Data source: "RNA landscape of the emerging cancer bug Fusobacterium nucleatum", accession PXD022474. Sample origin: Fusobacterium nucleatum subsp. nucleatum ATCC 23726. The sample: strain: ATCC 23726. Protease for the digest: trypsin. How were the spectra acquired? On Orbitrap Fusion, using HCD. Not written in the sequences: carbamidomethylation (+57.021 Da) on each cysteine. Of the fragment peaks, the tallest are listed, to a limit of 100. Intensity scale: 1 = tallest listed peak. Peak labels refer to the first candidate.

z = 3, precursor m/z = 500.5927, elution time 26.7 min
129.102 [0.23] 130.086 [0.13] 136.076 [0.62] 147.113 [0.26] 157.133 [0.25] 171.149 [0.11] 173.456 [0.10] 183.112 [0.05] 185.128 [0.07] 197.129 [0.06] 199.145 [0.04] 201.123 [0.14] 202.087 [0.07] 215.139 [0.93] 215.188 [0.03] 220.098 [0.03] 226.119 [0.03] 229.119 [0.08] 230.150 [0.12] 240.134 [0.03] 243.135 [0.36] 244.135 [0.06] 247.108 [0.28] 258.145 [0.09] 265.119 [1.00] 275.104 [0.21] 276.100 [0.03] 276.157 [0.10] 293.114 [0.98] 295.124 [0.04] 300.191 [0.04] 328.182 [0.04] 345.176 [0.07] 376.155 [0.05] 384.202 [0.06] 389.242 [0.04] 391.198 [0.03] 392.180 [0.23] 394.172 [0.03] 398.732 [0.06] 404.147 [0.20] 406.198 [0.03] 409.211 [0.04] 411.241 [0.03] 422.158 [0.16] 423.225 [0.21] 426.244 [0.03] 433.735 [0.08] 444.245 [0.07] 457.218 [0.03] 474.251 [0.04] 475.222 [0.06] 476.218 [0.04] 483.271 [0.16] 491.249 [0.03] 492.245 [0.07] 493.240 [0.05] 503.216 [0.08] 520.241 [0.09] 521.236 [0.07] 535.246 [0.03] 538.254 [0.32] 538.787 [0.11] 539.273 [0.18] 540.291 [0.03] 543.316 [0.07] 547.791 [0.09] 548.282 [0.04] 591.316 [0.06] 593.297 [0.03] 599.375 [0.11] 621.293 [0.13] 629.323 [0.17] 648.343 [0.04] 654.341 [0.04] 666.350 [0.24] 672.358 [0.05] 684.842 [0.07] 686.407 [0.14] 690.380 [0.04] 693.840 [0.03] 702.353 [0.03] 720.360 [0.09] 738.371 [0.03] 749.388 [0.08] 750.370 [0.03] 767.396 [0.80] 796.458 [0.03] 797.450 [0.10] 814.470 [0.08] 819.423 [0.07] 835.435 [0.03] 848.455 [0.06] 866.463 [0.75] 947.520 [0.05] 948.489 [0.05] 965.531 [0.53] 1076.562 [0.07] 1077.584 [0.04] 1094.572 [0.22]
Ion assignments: 129.10 is y1-H2O, 130.09 is y1-NH3, 136.08 is immonium Y, 147.11 is y1, 171.15 is VV-CO internal, 183.11 is VT-H2O internal, 199.15 is VV internal, 201.12 is VT internal, 215.14 is a2, 229.12 is EV internal, 230.15 is TK internal, 243.14 is b2, 258.15 is y2-H2O, 265.12 is EY-CO internal, 275.10 is EY-H2O internal, 276.16 is y2, 293.11 is EY internal, 300.19 is VVT internal, 345.18 is TKD internal, 384.20 is y6++, 391.20 is KDF internal, 392.18 is YEV internal, 404.15 is EYE-H2O internal, 406.20 is b3, 422.16 is EYE internal, 423.23 is y3, 433.74 is y7++, 444.25 is VTKD internal, 483.27 is y8++, 491.25 is YEVV internal, 492.25 is TKDF internal, 520.24 is y4-H2O, 535.25 is b4, 538.25 is y4, 538.79 is y9-H2O++, 539.27 is b9++, 547.79 is y9++, 629.32 is y10++, 648.34 is y5-H2O, 666.35 is y5, 684.84 is y11-H2O++, 693.84 is y11++, 749.39 is y6-H2O, 750.37 is y6-NH3, 767.40 is y6, 848.46 is y7-H2O, 866.46 is y7, 947.52 is y8-H2O, 965.53 is y8, 1076.56 is y9-H2O, 1094.57 is y9
Sequence: LEYEVVTKDFEK
Probability correct: 0.99
Other possibilities: none close
PTMs: none | Molecular formula: C69H106N14O23 | Calculated mass: 1498.7555 Da | Bonds covered: 11 of 11 | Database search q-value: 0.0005 | Protein: Acetate kinase (ackA, D5RD19) | Residues: 41-52 | Organism: Fusobacterium nucleatum | Neutral mass: 1498.756 Da | Stretches of unproven order: none
Probable co-eluting peptide: ALQSPLLEK/2 at m/z 499.80, with 185.13 is b2, 389.24 is y3, 599.38 is y5, 686.41 is y6, 814.47 is y7